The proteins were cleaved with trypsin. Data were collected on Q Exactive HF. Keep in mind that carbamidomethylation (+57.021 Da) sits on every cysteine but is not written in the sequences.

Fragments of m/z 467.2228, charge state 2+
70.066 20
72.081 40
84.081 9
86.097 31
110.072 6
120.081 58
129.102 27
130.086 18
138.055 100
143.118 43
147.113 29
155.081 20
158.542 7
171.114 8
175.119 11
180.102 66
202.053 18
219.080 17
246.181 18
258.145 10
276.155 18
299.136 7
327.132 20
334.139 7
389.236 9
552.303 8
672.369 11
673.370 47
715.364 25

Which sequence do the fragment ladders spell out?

Precursor (2+) at m/z 467.2228: neutral mass 932.431 Da.

y ions in order from the C-terminus, measured from water plus a proton (19.018):
y1 147.113: +128.095 = K
y2 276.155: +129.042 = E
y3 389.236: +113.081 = L/I
y4 552.303: +163.067 = Y
y5 715.364: +163.061 = Y
Last y -> MH+ (whole peptide): 218.07 = a gap, perhaps A + M(+15.99), or M + S

Putting the steps together: <gap 218.07>YYLEK. This is not a full sequence. Any L could be I.

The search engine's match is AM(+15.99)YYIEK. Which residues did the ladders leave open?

- AM(+15.99): calculated 218.073, observed 218.07
The whole peptide comes to 932.431 Da, against 932.431 measured.

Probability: 99%
Peak labels: 147.113 (y1+); 276.155 (y2+); 389.236 (y3+); 552.303 (y4+); 715.364 (y5+); 219.080 (b2+); 129.102 (y1-H2O+); 130.086 (y1-NH3+); 258.145 (y2-H2O+); 155.081 (b2-CH4SO+); 84.081 (imm(K-NH3)); 86.097 (imm(L/I))